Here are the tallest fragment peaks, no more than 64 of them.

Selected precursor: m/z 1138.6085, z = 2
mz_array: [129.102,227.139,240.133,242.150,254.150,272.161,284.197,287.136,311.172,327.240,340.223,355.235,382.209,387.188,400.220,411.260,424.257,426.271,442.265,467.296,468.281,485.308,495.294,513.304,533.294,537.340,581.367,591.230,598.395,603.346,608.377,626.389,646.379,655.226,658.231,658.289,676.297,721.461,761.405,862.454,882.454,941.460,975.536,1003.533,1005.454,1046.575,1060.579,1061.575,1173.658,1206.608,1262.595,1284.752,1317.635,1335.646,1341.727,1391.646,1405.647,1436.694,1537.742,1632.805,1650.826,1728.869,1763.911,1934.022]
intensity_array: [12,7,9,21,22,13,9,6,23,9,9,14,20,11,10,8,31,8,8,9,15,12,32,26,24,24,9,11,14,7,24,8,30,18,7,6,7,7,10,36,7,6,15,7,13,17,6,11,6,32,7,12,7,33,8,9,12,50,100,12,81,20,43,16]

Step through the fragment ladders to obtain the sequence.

The precursor ion (m/z 1138.6085, charge 2+) has a neutral mass of 2275.202 Da.

y ladder (C-terminus first), start = water + proton (19.018):
y? 533.294: +514.276 = a stretch of undetermined residues
y? 646.379: +113.085 = L/I
y? 761.405: +115.026 = D
y? 862.454: +101.049 = T
y? 975.536: +113.082 = L/I
y? 1046.575: +71.039 = A
y? 1206.608: +160.033 = C(+57.02)
y? 1335.646: +129.038 = E
y? 1436.694: +101.048 = T
y? 1537.742: +101.048 = T
y? 1650.826: +113.084 = L/I
y? 1763.911: +113.085 = L/I
y? 1934.022: +170.111 = a gap (could be A + V, or G + L/I, in either order)
The whole peptide (MH+) lies 342.19 above the last y ion, matching a gap (could be R + W, in either order)

b ions read from the N-terminal end; the starting point is a proton (1.007):
b? 272.161: +271.154 = a stretch of undetermined residues
b? 400.220: +128.059 = a gap (could be Q, or A + G, in either order)
b? 513.304: +113.084 = L/I
b? 626.389: +113.085 = L/I

Joining the ladders at b 272.161 and y 1934.022: 71.03 = A
Joining the ladders at b 400.220 and y 1934.022: 57.02 = G

What the steps support is {271.154}AGLLLTTEC[Carbamidomethyl]ALTDL{514.276}; they leave the rest open. Read L as L or I.

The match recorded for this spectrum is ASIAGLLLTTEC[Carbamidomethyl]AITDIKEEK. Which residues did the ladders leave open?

ASI accounts for the 271.154 gap (calc. 271.153).
KEEK accounts for the 514.276 gap (calc. 514.275).
The peptide's calculated mass is 2275.198 Da.

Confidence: 0.99
Peak annotations:
533.294  y4
646.379  y5 +I
761.405  y6 +D
862.454  y7 +T
975.536  y8 +I
1046.575  y9 +A
1206.608  y10 +C[Carbamidomethyl]
1335.646  y11 +E
1436.694  y12 +T
1537.742  y13 +T
1650.826  y14 +L
1763.911  y15 +L
882.454  y15++
1934.022  y17 +GL
272.161  b3 +ASI
400.220  b5 +AG
513.304  b6 +L
626.389  b7 +L
129.102  y1-H2O
387.188  y3-H2O
1317.635  y11-H2O
1632.805  y14-H2O
254.150  b3-H2O
382.209  b5-H2O
495.294  b6-H2O
608.377  b7-H2O
721.461  b8-H2O
485.308  a6
598.395  a7
242.150  int. IAG
284.197  int. GLL
355.235  int. IAGL